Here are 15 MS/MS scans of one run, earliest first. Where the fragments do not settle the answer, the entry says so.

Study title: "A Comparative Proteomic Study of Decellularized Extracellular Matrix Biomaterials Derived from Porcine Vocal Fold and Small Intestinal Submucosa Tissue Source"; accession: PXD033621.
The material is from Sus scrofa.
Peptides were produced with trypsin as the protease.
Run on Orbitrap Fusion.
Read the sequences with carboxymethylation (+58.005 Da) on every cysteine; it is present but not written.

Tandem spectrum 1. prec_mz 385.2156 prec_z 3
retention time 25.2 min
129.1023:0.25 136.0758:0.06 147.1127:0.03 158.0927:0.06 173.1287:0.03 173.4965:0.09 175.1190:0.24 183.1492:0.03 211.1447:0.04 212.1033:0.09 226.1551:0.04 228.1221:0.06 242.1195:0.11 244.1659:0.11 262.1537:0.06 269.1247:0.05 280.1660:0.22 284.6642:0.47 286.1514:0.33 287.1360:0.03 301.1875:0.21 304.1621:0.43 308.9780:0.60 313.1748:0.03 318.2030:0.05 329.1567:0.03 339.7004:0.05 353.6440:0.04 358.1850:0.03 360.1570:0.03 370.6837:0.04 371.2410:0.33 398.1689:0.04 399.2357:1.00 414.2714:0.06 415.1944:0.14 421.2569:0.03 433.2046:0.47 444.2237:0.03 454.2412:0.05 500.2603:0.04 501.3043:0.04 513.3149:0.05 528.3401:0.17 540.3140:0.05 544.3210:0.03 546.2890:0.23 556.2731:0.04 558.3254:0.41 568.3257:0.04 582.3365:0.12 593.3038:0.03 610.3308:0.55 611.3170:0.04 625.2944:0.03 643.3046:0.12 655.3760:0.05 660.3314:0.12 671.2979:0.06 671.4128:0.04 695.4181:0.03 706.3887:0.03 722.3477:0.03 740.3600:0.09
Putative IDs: {"GDRGPIGSIGPK": "90%"}
Monoisotopic mass: 1152.6251 Da; Error: -0.1 ppm; Bond coverage: 8 of 11; Measured neutral mass: 1152.625 Da
Assignments: y1-H2O 129.1023, y1 147.1127, y2-H2O 226.1551, b5++ 242.1195, y2 244.1659, y3 301.1875, b3 329.1567, y4 414.2714, y5 501.3043, y6-H2O 540.3140, y6 558.3254, y7 671.4128

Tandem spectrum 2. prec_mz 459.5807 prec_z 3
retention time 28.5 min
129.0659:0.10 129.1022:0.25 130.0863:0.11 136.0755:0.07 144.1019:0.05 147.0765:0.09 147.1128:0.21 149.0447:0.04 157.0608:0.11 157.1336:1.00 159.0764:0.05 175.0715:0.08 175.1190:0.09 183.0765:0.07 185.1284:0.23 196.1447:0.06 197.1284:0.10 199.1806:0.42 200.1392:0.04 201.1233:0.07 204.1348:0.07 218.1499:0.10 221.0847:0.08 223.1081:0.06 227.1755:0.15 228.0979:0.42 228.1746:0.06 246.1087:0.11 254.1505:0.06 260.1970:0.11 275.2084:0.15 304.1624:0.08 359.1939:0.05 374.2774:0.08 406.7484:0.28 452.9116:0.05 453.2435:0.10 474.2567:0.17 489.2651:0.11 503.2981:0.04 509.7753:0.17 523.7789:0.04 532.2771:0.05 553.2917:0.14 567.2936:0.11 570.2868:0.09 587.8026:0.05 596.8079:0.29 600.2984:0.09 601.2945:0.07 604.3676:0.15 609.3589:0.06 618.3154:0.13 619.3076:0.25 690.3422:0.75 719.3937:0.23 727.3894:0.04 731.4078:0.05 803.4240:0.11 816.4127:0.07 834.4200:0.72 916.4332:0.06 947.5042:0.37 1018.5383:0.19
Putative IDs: {"ALSSALDDTEVKK": "99%"}
Monoisotopic mass: 1375.7195 Da; Error: +0.6 ppm; Bond coverage: 10 of 12; Measured neutral mass: 1375.720 Da
Assignments: y1-H2O 129.1022, y1-NH3 130.0863, internal-SS-CO 147.0765, y1 147.1128, internal-SS-H2O 157.0608, a2 157.1336, internal-SA 159.0764, internal-SS 175.0715, b2 185.1284, internal-LS 201.1233, internal-SSA-H2O 228.0979, internal-SSA 246.1087, b3-H2O 254.1505, y2 275.2084, b4 359.1939, y3 374.2774, y8++ 474.2567, y9++ 509.7753, y10++ 553.2917, y11-H2O++ 587.8026, y11++ 596.8079, y5 604.3676, y6 719.3937, y7-H2O 816.4127, y7 834.4200, y8 947.5042, y9 1018.5383

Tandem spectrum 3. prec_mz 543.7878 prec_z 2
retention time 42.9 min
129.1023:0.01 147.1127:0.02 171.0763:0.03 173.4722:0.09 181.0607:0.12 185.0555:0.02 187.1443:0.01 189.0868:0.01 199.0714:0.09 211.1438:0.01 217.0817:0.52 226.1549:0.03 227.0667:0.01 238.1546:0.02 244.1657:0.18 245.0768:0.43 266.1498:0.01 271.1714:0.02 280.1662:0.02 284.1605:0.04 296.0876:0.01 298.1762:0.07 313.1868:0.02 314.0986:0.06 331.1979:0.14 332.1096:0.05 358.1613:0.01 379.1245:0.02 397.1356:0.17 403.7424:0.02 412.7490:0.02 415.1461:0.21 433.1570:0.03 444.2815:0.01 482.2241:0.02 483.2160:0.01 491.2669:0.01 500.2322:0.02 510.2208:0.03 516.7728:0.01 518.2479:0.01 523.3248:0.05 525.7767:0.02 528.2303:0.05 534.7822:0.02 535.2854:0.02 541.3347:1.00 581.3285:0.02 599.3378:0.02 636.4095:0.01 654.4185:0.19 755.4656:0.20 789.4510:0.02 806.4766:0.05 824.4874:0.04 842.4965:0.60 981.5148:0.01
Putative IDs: {"DESTIPLSPK": "99%"}
Monoisotopic mass: 1085.5605 Da; Error: +0.5 ppm; Bond coverage: 8 of 9; Measured neutral mass: 1085.561 Da
Assignments: y1-H2O 129.1023, y1 147.1127, internal-ST-H2O 171.0763, internal-ST 189.0868, internal-IP 211.1438, a2 217.0817, y2-H2O 226.1549, b2-H2O 227.0667, y2 244.1657, b2 245.0768, y5++ 271.1714, internal-PLS-H2O 280.1662, internal-PLS 298.1762, y3-H2O 313.1868, b3-H2O 314.0986, y3 331.1979, b3 332.1096, y8-H2O++ 412.7490, b4-H2O 415.1461, b4 433.1570, y4 444.2815, y5-H2O 523.3248, b5-H2O 528.2303, prec-H2O++ 534.7822, prec-H2O++ iso1 535.2854, y5 541.3347, y6-H2O 636.4095, y6 654.4185, y7 755.4656, y8-H2O 824.4874, y8 842.4965

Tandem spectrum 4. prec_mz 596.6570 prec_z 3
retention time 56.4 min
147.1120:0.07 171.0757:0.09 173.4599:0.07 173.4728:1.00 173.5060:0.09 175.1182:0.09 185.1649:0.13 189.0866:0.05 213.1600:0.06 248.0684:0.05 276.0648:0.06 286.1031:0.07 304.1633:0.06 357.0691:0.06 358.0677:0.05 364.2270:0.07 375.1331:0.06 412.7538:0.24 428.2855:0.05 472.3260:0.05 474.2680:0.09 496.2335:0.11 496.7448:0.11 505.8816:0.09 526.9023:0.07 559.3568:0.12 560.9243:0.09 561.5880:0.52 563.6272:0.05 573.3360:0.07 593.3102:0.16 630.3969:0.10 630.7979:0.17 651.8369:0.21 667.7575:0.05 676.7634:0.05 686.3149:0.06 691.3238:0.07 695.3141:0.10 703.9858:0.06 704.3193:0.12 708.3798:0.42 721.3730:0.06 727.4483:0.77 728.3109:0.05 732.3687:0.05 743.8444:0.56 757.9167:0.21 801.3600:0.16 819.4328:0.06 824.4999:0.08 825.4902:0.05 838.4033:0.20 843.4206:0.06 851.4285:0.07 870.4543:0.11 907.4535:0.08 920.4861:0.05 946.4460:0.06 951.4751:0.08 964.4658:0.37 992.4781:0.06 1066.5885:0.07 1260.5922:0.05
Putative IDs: {"VWAHVAGADGPPASVVVR": "99%"}
Monoisotopic mass: 1786.9479 Da; Error: +0.7 ppm; Bond coverage: 8 of 17; Measured neutral mass: 1786.949 Da
Assignments: y1 175.1182, y7++ 364.2270, y8++ 412.7538, y4 472.3260, y5 559.3568, y6 630.3969, b7 721.3730, y7 727.4483, y8 824.4999, b9 907.4535, b10-H2O 946.4460, b10 964.4658

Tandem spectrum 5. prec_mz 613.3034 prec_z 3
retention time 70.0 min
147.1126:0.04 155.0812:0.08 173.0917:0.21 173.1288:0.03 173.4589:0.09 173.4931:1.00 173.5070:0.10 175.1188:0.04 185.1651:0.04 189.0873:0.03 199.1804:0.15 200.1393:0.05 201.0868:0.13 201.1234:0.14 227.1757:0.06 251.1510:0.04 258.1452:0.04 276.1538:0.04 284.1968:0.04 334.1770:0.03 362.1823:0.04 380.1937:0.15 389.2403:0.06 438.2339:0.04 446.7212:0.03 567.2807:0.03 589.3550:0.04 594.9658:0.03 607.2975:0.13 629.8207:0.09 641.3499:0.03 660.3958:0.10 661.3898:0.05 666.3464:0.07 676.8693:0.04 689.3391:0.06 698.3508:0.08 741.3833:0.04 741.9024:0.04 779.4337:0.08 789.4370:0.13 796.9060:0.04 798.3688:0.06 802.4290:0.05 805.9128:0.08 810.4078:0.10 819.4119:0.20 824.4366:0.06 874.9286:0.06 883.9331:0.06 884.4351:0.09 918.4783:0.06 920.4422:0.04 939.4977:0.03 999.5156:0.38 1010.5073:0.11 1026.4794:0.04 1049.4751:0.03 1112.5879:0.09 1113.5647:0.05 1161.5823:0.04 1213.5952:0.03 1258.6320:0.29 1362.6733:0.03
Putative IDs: {"AEELHPGWEEASLLEK": "99%"}
Monoisotopic mass: 1836.8894 Da; Error: -0.6 ppm; Bond coverage: 12 of 15; Measured neutral mass: 1836.888 Da
Assignments: y1 147.1126, a2 173.0917, b2 201.0868, y2-H2O 258.1452, y2 276.1538, internal-ELH-H2O 362.1823, internal-ELH 380.1937, y3 389.2403, y5 589.3550, prec-H2O+++ 607.2975, y11++ 629.8207, y6 660.3958, y12-H2O++ 689.3391, y12++ 698.3508, y7 789.4370, y14-H2O++ 810.4078, y14++ 819.4119, y15-H2O++ 874.9286, y15++ 883.9331, y15++ iso1 884.4351, y8 918.4783, b9 1049.4751, y10 1161.5823, y11 1258.6320

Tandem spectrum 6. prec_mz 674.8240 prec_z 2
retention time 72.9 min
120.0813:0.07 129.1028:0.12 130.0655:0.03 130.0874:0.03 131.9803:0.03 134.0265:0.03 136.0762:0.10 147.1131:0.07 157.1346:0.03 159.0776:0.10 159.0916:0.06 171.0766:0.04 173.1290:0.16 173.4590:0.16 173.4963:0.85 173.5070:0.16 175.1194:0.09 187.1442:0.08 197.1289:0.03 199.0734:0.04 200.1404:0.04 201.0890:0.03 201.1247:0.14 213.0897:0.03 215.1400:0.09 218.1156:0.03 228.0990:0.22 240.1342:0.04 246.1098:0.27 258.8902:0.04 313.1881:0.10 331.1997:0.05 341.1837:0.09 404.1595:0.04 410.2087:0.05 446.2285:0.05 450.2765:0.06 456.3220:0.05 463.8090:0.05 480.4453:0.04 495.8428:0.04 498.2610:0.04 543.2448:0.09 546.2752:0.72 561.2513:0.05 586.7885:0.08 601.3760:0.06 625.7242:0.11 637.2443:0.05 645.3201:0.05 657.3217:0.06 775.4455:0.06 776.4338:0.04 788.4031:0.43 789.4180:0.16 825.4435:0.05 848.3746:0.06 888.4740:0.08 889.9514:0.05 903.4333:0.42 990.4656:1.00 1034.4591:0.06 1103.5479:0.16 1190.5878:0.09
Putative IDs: {"TGSLSDLEPCLR": "99%"}
Monoisotopic mass: 1347.6340 Da; Error: -0.4 ppm; Bond coverage: 7 of 11; Measured neutral mass: 1347.633 Da
Assignments: b2 159.0776, internal-SL-CO 173.1290, y1 175.1194, internal-SL 201.1247, a3 218.1156, b3-H2O 228.0990, b3 246.1098, b4-H2O 341.1837, b5 446.2285, b6-H2O 543.2448, y4 546.2752, b6 561.2513, y10-H2O++ 586.7885, y6 788.4031, y7 903.4333, y8 990.4656, y9 1103.5479, y10 1190.5878

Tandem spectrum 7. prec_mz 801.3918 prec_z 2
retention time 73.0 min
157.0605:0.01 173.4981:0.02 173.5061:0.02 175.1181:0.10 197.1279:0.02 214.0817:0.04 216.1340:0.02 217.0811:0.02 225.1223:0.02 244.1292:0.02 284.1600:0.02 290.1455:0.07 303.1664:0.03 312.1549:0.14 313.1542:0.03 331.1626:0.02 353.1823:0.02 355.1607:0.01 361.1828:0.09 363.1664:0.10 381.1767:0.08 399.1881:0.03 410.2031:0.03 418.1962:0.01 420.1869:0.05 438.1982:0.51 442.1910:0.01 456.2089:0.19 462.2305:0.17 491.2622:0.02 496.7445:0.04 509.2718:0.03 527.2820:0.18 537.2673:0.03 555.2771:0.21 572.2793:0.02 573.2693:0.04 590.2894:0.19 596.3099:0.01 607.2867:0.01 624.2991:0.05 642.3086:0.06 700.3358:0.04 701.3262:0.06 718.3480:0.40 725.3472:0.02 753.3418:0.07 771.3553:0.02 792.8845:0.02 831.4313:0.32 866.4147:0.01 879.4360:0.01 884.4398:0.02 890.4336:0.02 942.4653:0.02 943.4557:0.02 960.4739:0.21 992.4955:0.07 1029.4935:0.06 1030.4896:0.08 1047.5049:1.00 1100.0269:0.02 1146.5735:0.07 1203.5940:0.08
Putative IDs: {"[-17.0265]-QLSSGVSEIQQTADR": "99%"}
Monoisotopic mass: 1600.7693 Da; Error: -0.1 ppm; Bond coverage: 13 of 14; Measured neutral mass: 1600.769 Da
Assignments: y1 175.1181, a2 197.1279, internal-SE 217.0811, b2 225.1223, internal-SGV 244.1292, a3 284.1600, y2 290.1455, b3 312.1549, internal-SSGV 331.1626, y3 361.1828, b4-H2O 381.1767, b4 399.1881, b5-H2O 438.1982, b5 456.2089, y4 462.2305, a6 527.2820, b6-H2O 537.2673, b6 555.2771, y5-H2O 572.2793, y5 590.2894, b7-H2O 624.2991, b7 642.3086, y6-H2O 700.3358, y6-NH3 701.3262, y6 718.3480, b8-H2O 753.3418, b8 771.3553, prec-NH3++ 792.8845, y7 831.4313, b9 884.4398, y8-H2O 942.4653, y8-NH3 943.4557, y8 960.4739, y9-H2O 1029.4935, y9 1047.5049, y10 1146.5735, y11 1203.5940

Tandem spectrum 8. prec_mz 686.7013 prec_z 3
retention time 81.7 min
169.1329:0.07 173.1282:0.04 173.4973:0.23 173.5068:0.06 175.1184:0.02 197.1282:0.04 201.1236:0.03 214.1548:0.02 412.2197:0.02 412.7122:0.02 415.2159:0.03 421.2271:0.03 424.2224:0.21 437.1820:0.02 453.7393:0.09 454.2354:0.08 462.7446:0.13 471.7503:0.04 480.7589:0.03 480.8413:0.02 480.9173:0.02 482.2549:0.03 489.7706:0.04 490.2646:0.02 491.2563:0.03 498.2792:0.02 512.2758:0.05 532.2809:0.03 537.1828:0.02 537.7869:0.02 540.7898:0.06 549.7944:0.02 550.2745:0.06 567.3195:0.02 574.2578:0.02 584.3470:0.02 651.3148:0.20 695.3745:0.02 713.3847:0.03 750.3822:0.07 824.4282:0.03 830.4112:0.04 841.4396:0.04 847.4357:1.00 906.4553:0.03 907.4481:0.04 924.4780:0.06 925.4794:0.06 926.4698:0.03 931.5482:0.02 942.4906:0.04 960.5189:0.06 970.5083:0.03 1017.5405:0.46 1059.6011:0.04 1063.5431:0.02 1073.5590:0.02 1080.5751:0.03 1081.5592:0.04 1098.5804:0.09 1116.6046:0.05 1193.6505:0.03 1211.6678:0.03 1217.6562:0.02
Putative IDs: {"QLKDVEQTVGLPVTLTCR": "99%"}
Monoisotopic mass: 2057.0827 Da; Error: -0.3 ppm; Bond coverage: 11 of 17; Measured neutral mass: 2057.082 Da
Assignments: internal-PV-CO 169.1329, internal-TV-CO 173.1282, y1 175.1184, internal-PV 197.1282, internal-TV 201.1236, a2 214.1548, b7-H2O++ 412.2197, b7-NH3++ 412.7122, y7-H2O++ 415.2159, b7++ 421.2271, y7++ 424.2224, y3 437.1820, b8-H2O++ 462.7446, b8++ 471.7503, y8++ 480.7589, b9-H2O++ 512.2758, b10-H2O++ 540.7898, b10++ 549.7944, b5-NH3 567.3195, b5 584.3470, y5 651.3148, b6-H2O 695.3745, b6 713.3847, y6 750.3822, y7-NH3 830.4112, b7 841.4396, y7 847.4357, b8-H2O 924.4780, b8-H2O iso1 925.4794, b8 942.4906, y8 960.5189, y9 1017.5405, b10-H2O 1080.5751, b10-NH3 1081.5592, b10 1098.5804, y10 1116.6046, b11-H2O 1193.6505, b11 1211.6678, y11 1217.6562

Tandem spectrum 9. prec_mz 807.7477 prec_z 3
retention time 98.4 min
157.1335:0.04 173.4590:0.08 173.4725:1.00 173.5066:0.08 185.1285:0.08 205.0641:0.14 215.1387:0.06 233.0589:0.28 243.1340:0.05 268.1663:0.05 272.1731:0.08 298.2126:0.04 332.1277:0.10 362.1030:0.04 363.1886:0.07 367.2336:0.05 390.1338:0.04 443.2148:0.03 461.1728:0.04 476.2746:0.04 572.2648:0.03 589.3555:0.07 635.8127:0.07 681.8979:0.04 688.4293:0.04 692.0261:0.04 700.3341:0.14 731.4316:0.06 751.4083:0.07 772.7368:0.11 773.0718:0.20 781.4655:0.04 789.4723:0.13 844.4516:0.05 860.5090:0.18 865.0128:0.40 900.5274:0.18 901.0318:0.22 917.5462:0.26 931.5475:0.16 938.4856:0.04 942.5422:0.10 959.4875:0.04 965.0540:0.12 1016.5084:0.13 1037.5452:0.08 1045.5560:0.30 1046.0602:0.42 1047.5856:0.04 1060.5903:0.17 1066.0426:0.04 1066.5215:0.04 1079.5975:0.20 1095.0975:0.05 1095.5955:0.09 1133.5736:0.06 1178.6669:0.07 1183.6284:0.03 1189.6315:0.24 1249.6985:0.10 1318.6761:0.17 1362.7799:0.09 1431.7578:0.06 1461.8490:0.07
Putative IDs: {"CAVCEAPAVVIAVHSQTIQIPR": "99%"}
Monoisotopic mass: 2420.2192 Da; Error: +0.9 ppm; Bond coverage: 12 of 21; Measured neutral mass: 2420.221 Da
Assignments: a2 205.0641, b2 233.0589, internal-PAV 268.1663, y2 272.1731, b3 332.1277, internal-CEA 362.1030, internal-PAVV 367.2336, internal-VCE 390.1338, internal-AVCE 461.1728, y12++ 681.8979, y13++ 731.4316, y16++ 865.0128, y17++ 900.5274, y17++ iso1 901.0318, y8 942.5422, y18++ 965.0540, y19++ 1045.5560, y19++ iso1 1046.0602, b20-H2O++ 1066.5215, y9 1079.5975, y20++ 1095.0975, y20++ iso1 1095.5955, y10 1178.6669, y11 1249.6985, y12 1362.7799, y13 1461.8490

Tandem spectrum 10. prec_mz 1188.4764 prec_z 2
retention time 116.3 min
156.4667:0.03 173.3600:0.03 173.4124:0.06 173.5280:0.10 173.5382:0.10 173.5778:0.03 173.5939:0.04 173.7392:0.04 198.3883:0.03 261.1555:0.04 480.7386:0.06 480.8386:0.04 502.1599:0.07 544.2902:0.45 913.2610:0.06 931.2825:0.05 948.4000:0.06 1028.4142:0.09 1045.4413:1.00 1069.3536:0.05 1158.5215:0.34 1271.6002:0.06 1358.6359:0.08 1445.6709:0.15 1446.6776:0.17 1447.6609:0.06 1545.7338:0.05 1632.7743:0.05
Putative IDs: {"DSCGCYSVSSILPGCADPWNK": "90%"}
Monoisotopic mass: 2374.9392 Da; Error: -0.4 ppm; Bond coverage: 8 of 20; Measured neutral mass: 2374.938 Da
Assignments: y2 261.1555, internal-PGCAD 502.1599, y4 544.2902, b8-H2O 913.2610, b8 931.2825, y8 948.4000, y9-NH3 1028.4142, y9 1045.4413, y10 1158.5215, y11 1271.6002, y12 1358.6359, y13 1445.6709, y13 iso1 1446.6776

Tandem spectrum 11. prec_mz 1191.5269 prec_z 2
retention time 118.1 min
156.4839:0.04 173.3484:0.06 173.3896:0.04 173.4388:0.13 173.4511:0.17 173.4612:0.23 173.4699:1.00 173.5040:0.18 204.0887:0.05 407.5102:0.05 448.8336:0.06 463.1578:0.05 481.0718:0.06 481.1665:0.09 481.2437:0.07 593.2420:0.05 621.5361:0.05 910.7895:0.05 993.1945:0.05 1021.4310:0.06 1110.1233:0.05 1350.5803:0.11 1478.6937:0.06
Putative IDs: {"M[+15.9949]EADLSQLQTEVEEAVQECR": "60%"}
Measured neutral mass: 2381.039 Da
Assignments: b4 463.1578, y4 593.2420, y8 1021.4310, y11 1350.5803

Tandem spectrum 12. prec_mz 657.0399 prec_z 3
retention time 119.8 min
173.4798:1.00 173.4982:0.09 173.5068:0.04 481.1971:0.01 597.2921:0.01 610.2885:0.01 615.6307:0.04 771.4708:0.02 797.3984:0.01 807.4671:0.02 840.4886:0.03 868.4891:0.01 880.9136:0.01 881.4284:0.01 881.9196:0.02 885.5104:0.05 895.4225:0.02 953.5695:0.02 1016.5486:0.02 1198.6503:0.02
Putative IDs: {"LKELLDQLMNLPLDSVK": "90%"}
Monoisotopic mass: 1968.0965 Da; Error: +0.7 ppm; Bond coverage: 4 of 16; Measured neutral mass: 1968.098 Da
Assignments: y7 771.4708, b7 840.4886, y8-NH3 868.4891, y8 885.5104, b8 953.5695, y9 1016.5486, b10 1198.6503

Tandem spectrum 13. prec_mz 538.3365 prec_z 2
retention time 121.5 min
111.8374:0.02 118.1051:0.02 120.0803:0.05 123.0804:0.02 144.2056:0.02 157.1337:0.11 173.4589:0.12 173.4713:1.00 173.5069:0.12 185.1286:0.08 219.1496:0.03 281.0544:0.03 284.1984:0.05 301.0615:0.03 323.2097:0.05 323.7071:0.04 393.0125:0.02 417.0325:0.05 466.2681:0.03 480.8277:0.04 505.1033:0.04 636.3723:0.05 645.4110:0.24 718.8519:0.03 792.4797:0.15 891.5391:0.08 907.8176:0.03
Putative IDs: {"ALVFPFLIR": "90%"}
Monoisotopic mass: 1074.6590 Da; Error: -0.5 ppm; Bond coverage: 3 of 8; Measured neutral mass: 1074.658 Da
Assignments: imm(F) 120.0803, a2 157.1337, b2 185.1286, b3 284.1984, y5++ 323.2097, y5 645.4110, y6 792.4797, y7 891.5391

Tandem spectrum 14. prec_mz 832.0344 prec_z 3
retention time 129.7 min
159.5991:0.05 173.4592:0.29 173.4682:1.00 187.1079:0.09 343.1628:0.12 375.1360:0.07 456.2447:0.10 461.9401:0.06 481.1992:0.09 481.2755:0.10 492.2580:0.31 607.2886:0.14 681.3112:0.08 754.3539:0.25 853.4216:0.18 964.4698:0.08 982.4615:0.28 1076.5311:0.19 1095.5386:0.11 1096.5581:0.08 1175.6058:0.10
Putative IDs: {"DVQLEGGCNFDYIEVFDGPYR": "90%"}
Monoisotopic mass: 2493.0795 Da; Error: +0.8 ppm; Bond coverage: 8 of 20; Measured neutral mass: 2493.081 Da
Assignments: a2 187.1079, b3 343.1628, b4 456.2447, y4 492.2580, y5 607.2886, b7-H2O 681.3112, y6 754.3539, y7 853.4216, y8-H2O 964.4698, y8 982.4615, y9 1095.5386

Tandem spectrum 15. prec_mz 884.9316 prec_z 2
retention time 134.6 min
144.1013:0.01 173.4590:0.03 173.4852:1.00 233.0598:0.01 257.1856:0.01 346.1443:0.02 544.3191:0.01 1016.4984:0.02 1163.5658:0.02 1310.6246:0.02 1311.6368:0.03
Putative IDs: {"ACLIFFDEIDAIGGAR": "90%"}
Monoisotopic mass: 1767.8502 Da; Error: -0.9 ppm; Bond coverage: 6 of 15; Measured neutral mass: 1767.849 Da
Assignments: b2 233.0598, b3 346.1443, y6 544.3191, y10 1016.4984, y11 1163.5658, y12 1310.6246, y12 iso1 1311.6368